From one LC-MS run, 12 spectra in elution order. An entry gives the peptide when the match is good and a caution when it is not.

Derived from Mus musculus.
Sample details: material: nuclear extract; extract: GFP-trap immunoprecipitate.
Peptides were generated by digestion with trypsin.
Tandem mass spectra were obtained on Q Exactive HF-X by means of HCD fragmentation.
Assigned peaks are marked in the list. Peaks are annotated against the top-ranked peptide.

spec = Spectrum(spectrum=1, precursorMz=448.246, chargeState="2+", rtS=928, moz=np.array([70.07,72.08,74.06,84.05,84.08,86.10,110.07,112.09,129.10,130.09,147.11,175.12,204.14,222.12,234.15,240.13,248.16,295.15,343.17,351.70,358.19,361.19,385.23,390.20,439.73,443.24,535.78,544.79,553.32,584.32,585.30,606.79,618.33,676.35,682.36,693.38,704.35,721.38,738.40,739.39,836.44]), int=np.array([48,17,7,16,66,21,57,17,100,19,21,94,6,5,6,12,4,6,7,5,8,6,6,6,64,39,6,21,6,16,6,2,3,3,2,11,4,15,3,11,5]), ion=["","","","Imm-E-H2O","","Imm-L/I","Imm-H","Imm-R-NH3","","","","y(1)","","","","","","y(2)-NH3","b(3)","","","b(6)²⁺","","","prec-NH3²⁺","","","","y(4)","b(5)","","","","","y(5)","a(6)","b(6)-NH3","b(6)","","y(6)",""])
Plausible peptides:
1. RGEIQHR (confident, 99%)

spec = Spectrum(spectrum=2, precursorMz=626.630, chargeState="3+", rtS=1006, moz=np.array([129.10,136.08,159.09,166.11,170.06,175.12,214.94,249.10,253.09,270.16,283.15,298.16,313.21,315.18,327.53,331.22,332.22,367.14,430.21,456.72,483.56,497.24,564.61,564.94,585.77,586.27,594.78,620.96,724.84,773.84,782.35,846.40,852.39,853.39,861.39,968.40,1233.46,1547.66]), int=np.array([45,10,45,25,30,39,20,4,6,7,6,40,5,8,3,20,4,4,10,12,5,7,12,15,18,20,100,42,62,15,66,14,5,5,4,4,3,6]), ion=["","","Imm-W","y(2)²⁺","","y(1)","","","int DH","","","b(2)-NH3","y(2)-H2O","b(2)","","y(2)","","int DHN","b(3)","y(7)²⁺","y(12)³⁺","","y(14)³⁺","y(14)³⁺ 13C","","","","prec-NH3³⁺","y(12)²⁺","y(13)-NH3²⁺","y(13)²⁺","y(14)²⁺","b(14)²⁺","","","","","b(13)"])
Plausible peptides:
1. WKDHNVGEHSQNDRR (probable, 90%)

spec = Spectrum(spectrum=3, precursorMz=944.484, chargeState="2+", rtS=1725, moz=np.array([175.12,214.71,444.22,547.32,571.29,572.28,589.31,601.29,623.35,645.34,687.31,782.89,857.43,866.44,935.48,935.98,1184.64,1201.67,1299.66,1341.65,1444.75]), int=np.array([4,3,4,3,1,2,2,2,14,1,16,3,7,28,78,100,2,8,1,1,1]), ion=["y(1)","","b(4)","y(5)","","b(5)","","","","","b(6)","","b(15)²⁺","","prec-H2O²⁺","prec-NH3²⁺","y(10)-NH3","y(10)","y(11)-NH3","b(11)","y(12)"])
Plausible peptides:
1. SRAEQDQQRLETLSAR (probable, 90%)

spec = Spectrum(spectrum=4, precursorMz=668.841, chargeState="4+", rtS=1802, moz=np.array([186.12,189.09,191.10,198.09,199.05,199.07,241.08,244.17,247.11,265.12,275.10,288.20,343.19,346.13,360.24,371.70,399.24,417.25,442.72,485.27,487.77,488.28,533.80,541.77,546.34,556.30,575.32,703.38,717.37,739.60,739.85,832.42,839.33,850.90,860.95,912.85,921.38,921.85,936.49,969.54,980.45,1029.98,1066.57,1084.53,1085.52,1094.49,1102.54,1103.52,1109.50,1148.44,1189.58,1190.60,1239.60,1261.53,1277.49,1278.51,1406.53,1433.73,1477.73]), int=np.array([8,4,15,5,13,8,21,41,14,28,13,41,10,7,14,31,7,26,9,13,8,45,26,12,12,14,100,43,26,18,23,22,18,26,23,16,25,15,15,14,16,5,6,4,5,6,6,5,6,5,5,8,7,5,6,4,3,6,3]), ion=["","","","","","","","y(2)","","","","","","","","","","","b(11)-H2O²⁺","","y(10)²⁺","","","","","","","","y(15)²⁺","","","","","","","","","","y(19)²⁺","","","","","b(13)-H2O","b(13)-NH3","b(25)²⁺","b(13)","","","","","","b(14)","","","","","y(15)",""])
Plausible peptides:
1. KAGGGGSNATTLSHPGFGTSGGSSNKLPK (possible, 60%)

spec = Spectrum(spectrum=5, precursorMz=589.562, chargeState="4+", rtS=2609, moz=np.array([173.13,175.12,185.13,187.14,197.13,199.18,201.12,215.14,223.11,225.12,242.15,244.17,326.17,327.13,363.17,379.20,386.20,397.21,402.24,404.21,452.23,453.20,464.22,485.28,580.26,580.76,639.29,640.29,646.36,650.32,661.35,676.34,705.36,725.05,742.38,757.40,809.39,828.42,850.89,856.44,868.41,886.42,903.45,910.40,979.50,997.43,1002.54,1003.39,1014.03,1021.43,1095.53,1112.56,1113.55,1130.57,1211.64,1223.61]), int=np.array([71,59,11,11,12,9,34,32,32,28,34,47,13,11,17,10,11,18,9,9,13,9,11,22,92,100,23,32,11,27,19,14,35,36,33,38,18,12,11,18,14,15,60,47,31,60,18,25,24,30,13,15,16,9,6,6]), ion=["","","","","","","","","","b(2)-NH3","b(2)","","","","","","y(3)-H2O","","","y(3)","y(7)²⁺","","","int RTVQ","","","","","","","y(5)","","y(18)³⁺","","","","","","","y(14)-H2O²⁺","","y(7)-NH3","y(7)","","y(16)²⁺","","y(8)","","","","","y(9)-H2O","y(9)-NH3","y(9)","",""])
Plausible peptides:
1. LQGVDLDRTVQQVNQEKQEK (probable, 90%)

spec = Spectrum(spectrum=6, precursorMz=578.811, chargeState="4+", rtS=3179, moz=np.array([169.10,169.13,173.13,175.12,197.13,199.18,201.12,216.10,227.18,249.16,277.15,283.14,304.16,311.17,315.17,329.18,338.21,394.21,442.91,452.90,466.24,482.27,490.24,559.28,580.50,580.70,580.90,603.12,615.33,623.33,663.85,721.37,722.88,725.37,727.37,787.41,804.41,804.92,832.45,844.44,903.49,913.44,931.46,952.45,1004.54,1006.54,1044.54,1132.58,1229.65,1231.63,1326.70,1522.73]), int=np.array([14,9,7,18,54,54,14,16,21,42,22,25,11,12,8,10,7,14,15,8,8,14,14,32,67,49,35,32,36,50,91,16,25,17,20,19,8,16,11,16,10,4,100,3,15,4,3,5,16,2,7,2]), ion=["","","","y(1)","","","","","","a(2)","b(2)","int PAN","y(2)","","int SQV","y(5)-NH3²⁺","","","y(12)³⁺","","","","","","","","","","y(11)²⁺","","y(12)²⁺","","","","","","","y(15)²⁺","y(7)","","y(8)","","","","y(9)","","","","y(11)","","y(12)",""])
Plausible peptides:
1. YIISQVPANPPQTAASLKEER (confident, 99%)
Probable second peptide in the scan: LISGPLSPMSR/2 at m/z 579.32, with b(2) 227.18, y(4) 490.24, y(7) 787.41, y(8) 844.44, y(9) 931.46

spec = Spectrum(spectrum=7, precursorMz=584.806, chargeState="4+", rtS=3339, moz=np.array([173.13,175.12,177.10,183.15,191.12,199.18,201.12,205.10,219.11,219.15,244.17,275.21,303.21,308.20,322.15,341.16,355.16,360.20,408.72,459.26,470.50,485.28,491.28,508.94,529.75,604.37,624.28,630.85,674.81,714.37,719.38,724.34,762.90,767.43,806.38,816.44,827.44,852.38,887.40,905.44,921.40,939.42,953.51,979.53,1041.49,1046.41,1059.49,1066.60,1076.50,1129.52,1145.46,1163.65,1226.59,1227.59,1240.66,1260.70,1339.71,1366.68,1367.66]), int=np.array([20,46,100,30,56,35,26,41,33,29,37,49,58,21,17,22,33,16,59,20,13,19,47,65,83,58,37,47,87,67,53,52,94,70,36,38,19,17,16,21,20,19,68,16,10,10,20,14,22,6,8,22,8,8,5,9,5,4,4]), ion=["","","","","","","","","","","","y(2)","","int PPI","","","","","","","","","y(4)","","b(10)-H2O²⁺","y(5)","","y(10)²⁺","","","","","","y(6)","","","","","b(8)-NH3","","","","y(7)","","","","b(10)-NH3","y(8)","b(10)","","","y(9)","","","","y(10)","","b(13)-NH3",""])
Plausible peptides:
1. QGDVYRQGATPPIWYLTDKK (probable, 90%)

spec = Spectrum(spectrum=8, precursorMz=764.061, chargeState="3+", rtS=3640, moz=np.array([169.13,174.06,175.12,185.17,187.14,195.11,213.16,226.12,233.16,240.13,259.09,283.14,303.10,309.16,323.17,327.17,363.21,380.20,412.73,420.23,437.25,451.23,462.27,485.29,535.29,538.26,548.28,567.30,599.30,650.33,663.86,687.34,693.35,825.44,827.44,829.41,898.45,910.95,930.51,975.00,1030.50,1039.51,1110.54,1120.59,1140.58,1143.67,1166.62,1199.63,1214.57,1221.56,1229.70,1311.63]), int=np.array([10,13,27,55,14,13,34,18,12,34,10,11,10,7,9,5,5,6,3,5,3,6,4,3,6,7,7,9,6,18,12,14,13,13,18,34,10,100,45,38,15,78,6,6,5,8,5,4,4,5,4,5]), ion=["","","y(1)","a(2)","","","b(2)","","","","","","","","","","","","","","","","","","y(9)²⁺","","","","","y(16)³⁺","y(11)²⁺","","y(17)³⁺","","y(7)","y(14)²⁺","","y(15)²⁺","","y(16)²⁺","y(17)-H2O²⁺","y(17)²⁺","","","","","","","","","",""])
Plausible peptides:
1. LVEKYESDRTELGFTSFIR (probable, 90%)

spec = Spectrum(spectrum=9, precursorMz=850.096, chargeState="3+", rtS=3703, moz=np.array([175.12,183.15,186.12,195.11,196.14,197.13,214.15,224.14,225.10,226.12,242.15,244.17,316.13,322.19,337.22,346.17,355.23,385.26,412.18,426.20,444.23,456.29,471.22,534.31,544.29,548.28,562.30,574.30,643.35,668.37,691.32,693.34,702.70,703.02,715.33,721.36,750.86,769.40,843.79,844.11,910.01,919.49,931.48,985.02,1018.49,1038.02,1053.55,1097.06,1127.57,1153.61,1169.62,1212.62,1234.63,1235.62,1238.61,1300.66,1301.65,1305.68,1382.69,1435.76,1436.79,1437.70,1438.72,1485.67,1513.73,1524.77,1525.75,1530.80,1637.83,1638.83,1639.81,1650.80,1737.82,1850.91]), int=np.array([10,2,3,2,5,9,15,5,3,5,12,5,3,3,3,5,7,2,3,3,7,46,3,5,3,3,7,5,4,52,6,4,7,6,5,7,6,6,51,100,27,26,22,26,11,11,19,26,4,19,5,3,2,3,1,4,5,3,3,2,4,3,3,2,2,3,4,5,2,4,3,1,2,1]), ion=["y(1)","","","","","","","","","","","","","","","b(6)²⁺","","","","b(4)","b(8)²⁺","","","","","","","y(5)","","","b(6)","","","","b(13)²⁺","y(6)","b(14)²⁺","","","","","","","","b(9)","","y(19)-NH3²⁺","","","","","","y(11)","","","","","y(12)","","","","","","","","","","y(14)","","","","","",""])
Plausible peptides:
1. RGPDHQPVMPQADALTLFSSPQR (probable, 90%)
Probable second peptide in the scan: QLLSHMGSTRPLVTELDPDAPIR/3 at m/z 849.45, with b(2) 242.15, b(3) 355.23, y(3) 385.26, y(4) 456.29, y(6) 668.37

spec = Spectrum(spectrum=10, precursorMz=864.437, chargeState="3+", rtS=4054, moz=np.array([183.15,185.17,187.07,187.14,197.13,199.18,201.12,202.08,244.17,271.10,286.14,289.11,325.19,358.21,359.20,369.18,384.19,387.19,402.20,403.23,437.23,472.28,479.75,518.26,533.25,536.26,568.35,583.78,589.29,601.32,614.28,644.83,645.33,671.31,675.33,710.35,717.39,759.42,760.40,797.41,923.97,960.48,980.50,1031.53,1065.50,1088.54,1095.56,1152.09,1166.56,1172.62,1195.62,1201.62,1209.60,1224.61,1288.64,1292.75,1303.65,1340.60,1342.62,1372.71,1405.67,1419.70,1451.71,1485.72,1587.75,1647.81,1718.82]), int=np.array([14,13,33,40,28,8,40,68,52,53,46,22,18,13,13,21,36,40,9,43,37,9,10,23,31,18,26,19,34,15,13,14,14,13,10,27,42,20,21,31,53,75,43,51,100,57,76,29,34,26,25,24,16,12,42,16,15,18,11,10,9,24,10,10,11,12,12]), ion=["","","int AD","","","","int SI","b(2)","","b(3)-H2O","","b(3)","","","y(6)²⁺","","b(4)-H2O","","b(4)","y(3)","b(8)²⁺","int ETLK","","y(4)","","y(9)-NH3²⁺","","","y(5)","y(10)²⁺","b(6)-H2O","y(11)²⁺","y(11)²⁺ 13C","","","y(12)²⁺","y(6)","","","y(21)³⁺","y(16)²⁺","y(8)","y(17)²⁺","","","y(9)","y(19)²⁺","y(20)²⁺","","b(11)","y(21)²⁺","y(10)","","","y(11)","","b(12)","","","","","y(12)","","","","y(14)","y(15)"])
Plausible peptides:
1. NSSIETLKAEVMSLQNEKADLDR (confident, 99%)

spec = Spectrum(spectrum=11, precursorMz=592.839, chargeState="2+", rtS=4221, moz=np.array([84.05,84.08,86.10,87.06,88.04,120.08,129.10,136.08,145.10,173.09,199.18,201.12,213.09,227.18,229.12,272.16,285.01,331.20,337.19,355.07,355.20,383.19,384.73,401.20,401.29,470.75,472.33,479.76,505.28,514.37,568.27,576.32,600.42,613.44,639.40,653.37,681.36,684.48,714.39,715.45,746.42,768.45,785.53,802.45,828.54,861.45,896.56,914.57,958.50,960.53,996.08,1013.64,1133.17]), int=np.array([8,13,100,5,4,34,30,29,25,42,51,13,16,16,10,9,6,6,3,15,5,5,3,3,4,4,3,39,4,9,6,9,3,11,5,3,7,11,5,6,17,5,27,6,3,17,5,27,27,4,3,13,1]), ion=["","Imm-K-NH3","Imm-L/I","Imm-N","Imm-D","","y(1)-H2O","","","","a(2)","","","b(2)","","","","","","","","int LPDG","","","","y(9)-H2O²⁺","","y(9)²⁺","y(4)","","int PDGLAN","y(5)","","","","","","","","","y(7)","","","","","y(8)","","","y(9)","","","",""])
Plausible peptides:
1. ILPDGLANIMK (confident, 99%)
Probable second peptide in the scan: TAVETAVLLLR/2 at m/z 593.36, with b(2) 173.09, b(3) 272.16, b(4) 401.20, y(3) 401.29, y(4) 514.37, y(5) 613.44, y(6) 684.48, y(7) 785.53, y(8) 914.57, y(9) 1013.64

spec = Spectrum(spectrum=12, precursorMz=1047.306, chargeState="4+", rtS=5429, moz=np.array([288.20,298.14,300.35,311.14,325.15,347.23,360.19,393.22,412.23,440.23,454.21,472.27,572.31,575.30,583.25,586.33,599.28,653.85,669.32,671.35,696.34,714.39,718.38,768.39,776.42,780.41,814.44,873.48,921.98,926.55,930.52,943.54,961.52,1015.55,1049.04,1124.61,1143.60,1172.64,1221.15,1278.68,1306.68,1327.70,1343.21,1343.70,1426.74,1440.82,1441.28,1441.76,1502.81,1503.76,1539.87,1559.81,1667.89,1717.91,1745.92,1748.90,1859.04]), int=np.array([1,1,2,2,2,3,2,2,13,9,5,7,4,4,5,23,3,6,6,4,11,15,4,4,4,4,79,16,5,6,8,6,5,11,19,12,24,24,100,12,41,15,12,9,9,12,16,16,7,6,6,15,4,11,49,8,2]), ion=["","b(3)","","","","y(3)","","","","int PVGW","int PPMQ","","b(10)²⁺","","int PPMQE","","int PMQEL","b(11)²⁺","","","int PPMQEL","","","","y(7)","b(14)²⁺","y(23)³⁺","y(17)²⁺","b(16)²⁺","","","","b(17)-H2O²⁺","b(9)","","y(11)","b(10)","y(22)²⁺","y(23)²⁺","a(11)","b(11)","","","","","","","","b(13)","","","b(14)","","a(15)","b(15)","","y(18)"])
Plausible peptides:
1. AEPIRTTVFQYPVGWPPMQELPPSLRAPPPGGWSVLSK (probable, 90%)